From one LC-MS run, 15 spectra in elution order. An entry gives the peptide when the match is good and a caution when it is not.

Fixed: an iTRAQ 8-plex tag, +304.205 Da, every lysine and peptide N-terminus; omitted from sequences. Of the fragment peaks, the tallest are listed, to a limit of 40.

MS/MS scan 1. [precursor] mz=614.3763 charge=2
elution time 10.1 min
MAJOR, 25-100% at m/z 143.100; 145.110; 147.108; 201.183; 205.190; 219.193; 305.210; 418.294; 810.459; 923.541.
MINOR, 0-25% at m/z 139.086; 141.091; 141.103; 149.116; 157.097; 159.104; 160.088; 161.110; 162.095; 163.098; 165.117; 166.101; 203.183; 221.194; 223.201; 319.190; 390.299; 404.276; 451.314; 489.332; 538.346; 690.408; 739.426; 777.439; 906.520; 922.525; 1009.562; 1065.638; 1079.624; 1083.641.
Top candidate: no peptide assigned

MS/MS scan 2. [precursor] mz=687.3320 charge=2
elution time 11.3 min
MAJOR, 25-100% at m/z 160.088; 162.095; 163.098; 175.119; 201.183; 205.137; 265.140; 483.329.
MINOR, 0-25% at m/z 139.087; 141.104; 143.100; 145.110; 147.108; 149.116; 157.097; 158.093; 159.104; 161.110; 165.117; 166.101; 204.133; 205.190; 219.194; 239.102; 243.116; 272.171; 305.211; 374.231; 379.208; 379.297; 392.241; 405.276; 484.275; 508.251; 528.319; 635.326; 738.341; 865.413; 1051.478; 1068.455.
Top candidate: none found
A peptide near this m/z would explain some peaks: SQDTEEGFR/2 at m/z 686.83, with 175.119 [y1], 379.208 [y3], 508.251 [y4], 635.326 [b3], 738.341 [y6], 1051.478 [b7]

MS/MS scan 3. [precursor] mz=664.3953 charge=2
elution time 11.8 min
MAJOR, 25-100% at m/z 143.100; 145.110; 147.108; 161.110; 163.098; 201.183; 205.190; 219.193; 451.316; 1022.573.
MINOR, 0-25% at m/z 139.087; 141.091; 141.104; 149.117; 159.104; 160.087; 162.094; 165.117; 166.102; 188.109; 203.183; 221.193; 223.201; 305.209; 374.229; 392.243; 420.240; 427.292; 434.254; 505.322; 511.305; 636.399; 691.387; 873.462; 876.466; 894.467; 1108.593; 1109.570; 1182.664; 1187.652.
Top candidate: no peptide assigned

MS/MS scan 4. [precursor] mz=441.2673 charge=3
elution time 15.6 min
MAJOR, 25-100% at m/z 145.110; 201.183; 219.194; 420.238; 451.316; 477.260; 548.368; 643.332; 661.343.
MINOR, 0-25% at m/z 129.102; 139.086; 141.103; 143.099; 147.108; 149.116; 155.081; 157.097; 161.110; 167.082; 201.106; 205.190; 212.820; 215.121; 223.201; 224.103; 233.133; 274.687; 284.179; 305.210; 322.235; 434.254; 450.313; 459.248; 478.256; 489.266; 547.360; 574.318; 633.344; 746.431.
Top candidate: unknown

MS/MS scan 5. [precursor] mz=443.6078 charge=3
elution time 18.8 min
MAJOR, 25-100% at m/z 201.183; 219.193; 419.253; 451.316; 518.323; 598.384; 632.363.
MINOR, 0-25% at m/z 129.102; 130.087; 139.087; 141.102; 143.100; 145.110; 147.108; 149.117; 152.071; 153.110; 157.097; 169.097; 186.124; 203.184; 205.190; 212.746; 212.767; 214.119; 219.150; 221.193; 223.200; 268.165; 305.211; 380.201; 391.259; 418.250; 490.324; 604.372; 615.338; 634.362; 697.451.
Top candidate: unidentified

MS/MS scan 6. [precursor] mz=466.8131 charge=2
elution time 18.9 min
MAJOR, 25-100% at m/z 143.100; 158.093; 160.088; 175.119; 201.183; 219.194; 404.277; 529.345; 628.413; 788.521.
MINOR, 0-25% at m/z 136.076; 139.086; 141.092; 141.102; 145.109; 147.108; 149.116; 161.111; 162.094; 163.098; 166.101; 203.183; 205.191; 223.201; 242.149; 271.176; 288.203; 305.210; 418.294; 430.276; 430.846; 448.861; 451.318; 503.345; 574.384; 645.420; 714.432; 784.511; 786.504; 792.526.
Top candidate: no reliable match

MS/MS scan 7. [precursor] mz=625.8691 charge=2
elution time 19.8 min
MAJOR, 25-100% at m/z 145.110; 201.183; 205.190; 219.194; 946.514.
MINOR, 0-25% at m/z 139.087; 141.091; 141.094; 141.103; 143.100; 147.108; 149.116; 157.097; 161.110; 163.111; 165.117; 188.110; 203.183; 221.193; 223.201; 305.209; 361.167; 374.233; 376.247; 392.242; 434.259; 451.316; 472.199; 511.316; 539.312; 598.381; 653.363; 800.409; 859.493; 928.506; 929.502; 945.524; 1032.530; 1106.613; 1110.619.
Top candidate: no confident match

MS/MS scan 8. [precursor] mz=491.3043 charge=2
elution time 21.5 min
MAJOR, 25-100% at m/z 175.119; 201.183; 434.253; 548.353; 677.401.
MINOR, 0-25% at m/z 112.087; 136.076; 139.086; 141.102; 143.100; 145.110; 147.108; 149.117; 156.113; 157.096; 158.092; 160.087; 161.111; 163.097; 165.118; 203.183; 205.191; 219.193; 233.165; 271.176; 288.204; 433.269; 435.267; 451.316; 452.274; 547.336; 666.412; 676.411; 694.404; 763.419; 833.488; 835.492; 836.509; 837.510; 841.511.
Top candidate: no confident match

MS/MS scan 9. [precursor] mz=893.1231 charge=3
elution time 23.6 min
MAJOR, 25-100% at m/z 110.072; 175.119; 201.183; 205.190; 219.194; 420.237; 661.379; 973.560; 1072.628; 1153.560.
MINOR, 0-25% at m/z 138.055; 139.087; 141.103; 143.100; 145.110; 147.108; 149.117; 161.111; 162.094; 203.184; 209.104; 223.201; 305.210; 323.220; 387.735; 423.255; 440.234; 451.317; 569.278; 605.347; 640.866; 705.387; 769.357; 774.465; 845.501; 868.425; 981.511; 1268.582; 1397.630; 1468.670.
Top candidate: unassigned

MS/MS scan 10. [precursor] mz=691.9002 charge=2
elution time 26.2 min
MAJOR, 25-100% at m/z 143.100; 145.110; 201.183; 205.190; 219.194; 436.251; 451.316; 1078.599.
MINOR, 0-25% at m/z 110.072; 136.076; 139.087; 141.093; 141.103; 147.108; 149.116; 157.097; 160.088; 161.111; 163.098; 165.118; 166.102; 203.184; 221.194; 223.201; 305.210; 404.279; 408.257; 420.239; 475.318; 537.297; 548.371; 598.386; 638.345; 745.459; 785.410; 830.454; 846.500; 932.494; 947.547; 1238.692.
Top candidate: MGDRAPK, unlikely, 35%; else none of these, likely, 65%
Interpreted peaks: 305.210 [whole tag], 408.257 [a1], 436.251 [b1], 451.316 [y1], 548.371 [y2], 932.494 [b6], 947.547 [y6]

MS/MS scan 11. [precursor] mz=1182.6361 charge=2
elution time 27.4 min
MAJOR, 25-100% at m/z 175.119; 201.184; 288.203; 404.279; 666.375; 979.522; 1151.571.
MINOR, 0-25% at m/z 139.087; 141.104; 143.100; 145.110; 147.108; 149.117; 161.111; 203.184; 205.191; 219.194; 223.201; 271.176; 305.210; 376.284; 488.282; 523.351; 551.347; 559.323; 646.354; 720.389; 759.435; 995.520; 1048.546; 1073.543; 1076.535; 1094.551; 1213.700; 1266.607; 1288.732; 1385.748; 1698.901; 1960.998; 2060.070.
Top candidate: unknown

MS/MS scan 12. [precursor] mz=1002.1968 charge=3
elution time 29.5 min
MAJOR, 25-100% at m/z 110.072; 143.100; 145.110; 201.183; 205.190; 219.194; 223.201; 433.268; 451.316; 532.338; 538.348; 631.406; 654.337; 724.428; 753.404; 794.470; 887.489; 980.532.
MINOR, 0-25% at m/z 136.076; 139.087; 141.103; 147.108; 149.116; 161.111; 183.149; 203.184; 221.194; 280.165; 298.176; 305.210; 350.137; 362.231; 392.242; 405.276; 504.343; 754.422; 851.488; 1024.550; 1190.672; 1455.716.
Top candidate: unassigned

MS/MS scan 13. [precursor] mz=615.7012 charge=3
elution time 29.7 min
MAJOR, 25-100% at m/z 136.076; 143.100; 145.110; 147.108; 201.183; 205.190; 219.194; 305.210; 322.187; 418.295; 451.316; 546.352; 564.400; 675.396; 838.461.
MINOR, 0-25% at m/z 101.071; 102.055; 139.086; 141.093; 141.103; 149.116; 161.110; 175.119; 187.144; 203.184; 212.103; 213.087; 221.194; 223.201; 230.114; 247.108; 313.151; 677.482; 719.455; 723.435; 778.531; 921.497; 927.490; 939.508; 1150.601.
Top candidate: unassigned

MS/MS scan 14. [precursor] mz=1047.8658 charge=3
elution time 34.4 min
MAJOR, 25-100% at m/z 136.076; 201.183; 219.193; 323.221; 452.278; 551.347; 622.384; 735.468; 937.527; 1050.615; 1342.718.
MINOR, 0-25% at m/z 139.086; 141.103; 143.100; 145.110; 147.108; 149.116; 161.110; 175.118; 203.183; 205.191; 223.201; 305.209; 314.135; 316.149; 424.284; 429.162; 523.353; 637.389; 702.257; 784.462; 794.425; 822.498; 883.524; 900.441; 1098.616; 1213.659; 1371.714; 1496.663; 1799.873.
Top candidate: unknown

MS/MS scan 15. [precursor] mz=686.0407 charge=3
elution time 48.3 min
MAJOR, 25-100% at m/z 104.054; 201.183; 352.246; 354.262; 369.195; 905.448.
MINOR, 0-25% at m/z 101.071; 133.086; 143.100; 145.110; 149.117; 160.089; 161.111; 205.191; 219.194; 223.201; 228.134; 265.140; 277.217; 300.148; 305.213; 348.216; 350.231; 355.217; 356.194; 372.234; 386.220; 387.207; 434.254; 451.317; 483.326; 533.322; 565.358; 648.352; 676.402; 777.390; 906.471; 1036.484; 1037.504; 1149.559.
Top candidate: unidentified

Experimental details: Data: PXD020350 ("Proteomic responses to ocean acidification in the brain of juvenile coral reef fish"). Taxon: Acanthochromis polyacanthus. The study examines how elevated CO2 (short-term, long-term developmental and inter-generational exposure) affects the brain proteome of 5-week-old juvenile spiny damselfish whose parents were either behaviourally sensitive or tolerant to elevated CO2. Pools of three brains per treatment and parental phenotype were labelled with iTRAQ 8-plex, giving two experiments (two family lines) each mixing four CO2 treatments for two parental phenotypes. Sample conditions: material: whole brain; time: juvenile, 5 weeks old; extract: protein, tryptic peptides, SCX fractionated; mixed channels: control and elevated CO2 (short-term, long-term, inter-generational) for sensitive and tolerant parental phenotypes. Protein cleavage by trypsin. The spectra were recorded on Q Exactive HF.